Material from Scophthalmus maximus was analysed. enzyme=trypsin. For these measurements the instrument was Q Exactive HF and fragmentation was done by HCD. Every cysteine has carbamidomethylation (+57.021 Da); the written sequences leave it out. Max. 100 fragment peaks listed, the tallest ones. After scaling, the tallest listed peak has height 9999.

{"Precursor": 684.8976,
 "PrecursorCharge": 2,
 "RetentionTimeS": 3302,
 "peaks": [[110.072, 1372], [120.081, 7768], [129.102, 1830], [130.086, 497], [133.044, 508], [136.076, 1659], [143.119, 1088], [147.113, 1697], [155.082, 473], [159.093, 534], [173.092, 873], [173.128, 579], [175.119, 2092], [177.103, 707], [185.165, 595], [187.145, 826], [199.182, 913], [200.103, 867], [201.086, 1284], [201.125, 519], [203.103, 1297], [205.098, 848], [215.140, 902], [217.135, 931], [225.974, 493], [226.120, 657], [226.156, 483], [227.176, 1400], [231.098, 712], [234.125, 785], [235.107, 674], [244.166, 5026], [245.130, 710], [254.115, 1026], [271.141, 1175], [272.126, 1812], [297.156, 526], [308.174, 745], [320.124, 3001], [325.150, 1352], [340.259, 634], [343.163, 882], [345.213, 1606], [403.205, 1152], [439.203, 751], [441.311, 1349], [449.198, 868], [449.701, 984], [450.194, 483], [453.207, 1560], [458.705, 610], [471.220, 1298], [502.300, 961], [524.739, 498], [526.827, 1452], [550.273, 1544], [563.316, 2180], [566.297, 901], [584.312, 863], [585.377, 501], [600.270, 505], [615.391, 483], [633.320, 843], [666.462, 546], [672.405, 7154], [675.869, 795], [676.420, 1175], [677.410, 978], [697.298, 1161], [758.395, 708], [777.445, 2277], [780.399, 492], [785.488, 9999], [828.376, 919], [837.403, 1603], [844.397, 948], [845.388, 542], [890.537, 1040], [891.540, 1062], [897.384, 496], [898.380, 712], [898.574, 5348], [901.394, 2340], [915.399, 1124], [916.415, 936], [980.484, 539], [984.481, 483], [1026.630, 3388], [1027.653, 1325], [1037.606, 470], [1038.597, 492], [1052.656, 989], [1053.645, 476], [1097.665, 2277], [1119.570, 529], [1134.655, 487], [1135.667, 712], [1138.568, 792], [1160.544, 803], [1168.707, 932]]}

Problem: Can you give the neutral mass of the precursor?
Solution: Mass (neutral) 1367.781 Da, computed as (m/z − 1.00728) × 2.

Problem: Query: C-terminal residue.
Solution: That is arginine (R).

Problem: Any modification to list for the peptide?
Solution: No, none to report.

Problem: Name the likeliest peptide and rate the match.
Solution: {"EAAAQILGIEVVR": "99%"}

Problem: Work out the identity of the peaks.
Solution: 175.119 y1, 502.300 y4, 615.391 y5, 672.405 y6, 785.488 y7, 898.574 y8, 1026.630 y9, 1097.665 y10, 1168.707 y11, 201.086 b2, 272.126 b3, 343.163 b4, 471.220 b5, 584.312 b6, 254.115 b3-H2O, 325.150 b4-H2O, 453.207 b5-H2O, 566.297 b6-H2O, 173.092 a2, 271.141 AAQ internal

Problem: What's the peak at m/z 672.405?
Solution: You are looking at y6 at m/z 672.405, which corresponds to the last 6 residues (GIEVVR), charge 1+.

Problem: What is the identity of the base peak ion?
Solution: Ion y7 is the peak at m/z 785.488: the last 7 residues (LGIEVVR), charge 1+.

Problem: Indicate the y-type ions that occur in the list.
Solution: y1, y4, y5, y6, y7, y8, y9, y10 and y11.

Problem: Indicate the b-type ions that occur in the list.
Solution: b2, b3, b4, b5 and b6.